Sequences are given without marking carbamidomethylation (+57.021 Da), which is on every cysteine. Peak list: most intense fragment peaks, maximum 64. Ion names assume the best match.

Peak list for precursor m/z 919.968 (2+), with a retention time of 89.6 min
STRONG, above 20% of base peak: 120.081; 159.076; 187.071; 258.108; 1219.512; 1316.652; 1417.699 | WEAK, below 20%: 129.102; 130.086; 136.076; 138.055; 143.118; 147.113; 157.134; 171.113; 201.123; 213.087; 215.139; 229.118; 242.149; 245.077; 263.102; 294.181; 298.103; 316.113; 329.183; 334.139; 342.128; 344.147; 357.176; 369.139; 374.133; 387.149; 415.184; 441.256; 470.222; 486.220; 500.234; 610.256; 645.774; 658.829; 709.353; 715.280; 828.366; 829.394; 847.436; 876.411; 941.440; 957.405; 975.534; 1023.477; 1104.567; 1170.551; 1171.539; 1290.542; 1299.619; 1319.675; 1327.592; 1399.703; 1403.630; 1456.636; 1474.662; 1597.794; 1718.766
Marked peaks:
m/z 120.081: F immonium
m/z 129.102: y1-H2O
m/z 130.086: y1-NH3
m/z 136.076: Y immonium
m/z 147.113: y1
m/z 242.149: b2
m/z 329.183: a3
m/z 357.176: b3
m/z 1319.675: y12
m/z 1399.703: b13-H2O
m/z 1417.699: b13
m/z 1597.794: y14
Best candidate: IQN[Deamidated]YDGLTGVLQNFQK [0.40]

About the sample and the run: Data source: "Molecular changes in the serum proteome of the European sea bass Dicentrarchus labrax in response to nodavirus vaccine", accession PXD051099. Material from Dicentrarchus labrax was analysed. Recorded for this sample: material: blood serum. Protease: trypsin. Measured on Orbitrap Exploris 480.